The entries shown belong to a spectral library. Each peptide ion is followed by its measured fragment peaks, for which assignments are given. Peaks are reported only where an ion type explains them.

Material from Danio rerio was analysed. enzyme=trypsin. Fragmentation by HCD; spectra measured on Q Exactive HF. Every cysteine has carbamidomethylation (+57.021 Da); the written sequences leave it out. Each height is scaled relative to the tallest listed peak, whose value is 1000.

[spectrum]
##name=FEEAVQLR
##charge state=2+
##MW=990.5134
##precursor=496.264
844.449/241 [y7]; 826.449/114 [y7-H2O]; 715.410/1000 [y6];
586.363/291 [y5]; 515.330/170 [y4]; 416.266/175 [y3];
277.118/277 [b2]; 249.124/584 [a2]; 175.119/114 [y1]
Match probability: 0.99

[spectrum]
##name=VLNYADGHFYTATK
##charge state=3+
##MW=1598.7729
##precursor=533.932
1110.502/145 [y10]; 1039.479/221 [y9]; 730.372/187 [y6];
694.309/166 [y12++]; 583.315/163 [y5]; 555.768/193 [y10++];
520.252/179 [y9++]; 248.159/215 [y2]; 213.160/174 [b2];
185.165/1000 [a2]; 147.113/219 [y1]
Match probability: 0.99

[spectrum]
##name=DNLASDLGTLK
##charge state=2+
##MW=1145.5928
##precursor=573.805
917.533/196 [y9]; 804.450/732 [y8]; 733.416/661 [y7];
646.375/128 [y6]; 531.352/261 [y5]; 343.163/259 [b3];
260.200/102 [y2]; 230.078/1000 [b2]; 213.052/100 [b2-NH3];
202.083/147 [a2]; 147.113/138 [y1]
Match probability: 0.99

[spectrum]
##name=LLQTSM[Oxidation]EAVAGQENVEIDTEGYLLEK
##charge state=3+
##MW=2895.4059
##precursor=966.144
1523.755/188 [y13 M+1]; 1522.762/144 [y13]; 1408.722/163 [y12];
1309.656/1000 [y11]; 1291.641/162 [y11-H2O]; 1180.608/632 [y10];
1067.527/912 [y9]; 1060.530/164 [b10]; 1050.502/95 [y9-NH3];
1042.522/89 [b10-H2O]; 989.494/361 [b9]; 972.473/125 [b9-NH3];
971.495/146 [b9-H2O]; 952.496/366 [y8]; 890.431/366 [b8];
873.414/78 [b8-NH3]; 851.445/189 [y7]; 819.397/126 [b7];
722.412/533 [y6]; 665.377/164 [y5]; 502.323/248 [y4];
389.239/294 [y3]; 386.166/114 [int(AGQE)]; 355.234/147 [b3];
343.161/124 [int(ENV)]; 315.130/105 [int(GQE)]; 276.156/169 [y2];
258.146/113 [y2-H2O]; 257.124/135 [int(AGQ)]; 229.118/96 [int(VE)];
227.176/136 [b2]; 199.181/160 [a2]; 186.088/186 [int(GQ)]
Match probability: 0.99

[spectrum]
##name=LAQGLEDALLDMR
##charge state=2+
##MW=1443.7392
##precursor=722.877
1132.566/1000 [y10]; 1075.544/341 [y9]; 962.466/791 [y8];
833.419/426 [y7]; 718.392/377 [y6]; 647.352/270 [y5];
621.810/270 [y11-H2O++]; 534.272/209 [y4]; 421.185/187 [y3];
370.209/140 [b4]; 313.187/168 [b3]; 306.160/858 [y2];
200.103/126 [int(AQ)]; 185.129/194 [b2]; 175.120/181 [y1];
157.134/239 [a2]
Match probability: 0.99

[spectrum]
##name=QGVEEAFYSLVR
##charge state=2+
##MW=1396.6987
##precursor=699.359
1212.635/186 [y10]; 1113.565/432 [y9]; 984.515/479 [y8];
855.471/578 [y7]; 784.438/462 [y6]; 690.351/1000 [parent-H2O++];
637.364/398 [y5]; 526.214/168 [b5-NH3]; 474.305/243 [y4];
397.173/94 [b4-NH3]; 396.184/101 [b4-H2O]; 285.156/360 [b3];
268.128/243 [b3-NH3]; 257.159/91 [a3]; 201.123/136 [int(SL)];
186.088/204 [b2]; 175.119/122 [y1]; 168.076/133 [b2-H2O]
Match probability: 0.99